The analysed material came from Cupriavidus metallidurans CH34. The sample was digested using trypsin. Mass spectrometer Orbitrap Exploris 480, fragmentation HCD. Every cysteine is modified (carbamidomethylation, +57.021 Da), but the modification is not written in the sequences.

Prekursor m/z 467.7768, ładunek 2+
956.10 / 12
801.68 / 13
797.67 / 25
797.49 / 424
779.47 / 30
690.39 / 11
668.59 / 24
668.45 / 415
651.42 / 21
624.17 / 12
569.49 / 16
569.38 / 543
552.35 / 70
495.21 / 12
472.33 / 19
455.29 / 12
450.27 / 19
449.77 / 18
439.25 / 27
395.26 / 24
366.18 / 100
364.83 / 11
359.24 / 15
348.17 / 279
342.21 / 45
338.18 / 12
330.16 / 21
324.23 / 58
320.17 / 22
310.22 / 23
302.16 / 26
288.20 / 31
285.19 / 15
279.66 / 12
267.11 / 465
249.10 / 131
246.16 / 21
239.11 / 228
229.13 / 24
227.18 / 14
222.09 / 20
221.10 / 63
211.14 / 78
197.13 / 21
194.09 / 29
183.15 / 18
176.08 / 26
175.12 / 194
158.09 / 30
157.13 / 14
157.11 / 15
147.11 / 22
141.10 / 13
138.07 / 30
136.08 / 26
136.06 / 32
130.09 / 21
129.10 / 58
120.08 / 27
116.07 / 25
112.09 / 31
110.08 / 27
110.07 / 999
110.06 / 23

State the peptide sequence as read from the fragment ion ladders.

The 2+ precursor at m/z 467.7768 corresponds to a neutral mass of 933.539 Da.

The y-ion series, read from the C-terminus, with a start of 19.018 (water plus a proton):
y1 175.12: +156.10 = R
y2 246.16: +71.04 = A
y3 359.24: +113.08 = L/I
y4 472.33: +113.09 = L/I
y5 569.38: +97.05 = P
y6 668.45: +99.07 = V
y7 797.49: +129.04 = E
Interval from the last y ion to the full peptide (MH+): 137.06 = H

The b ladder begins at 1.007 (a proton) and is read from the N-terminus:
b2 267.11: +266.10 = a gap that could be E + H
b3 366.18: +99.07 = V

Peptide matched to the spectrum: HEVPLLAR, computed mass 933.540 Da. The masses do not tell L from I, so that choice is not read from the ladders.

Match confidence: almost certain
Peaks accounted for: immonium H (110.07), immonium R-17 (112.09), y1-18 (157.11), y1-17 (158.09), y1 (175.12), internal PL-28 (183.15), internal VP (197.13), internal PL (211.14), internal LL (227.18), y2-17 (229.13), a2 (239.11), y2 (246.16), b2-18 (249.10), b2 (267.11), y5^2+ (285.19), internal PLL (324.23), a3 (338.18), y3-17 (342.21), b3-18 (348.17), y3 (359.24), b3 (366.18), internal PLLA (395.26), y4-17 (455.29), y4 (472.33), y5-17 (552.35), y5 (569.38), y6-17 (651.42), y6 (668.45), y7-18 (779.47), y7 (797.49)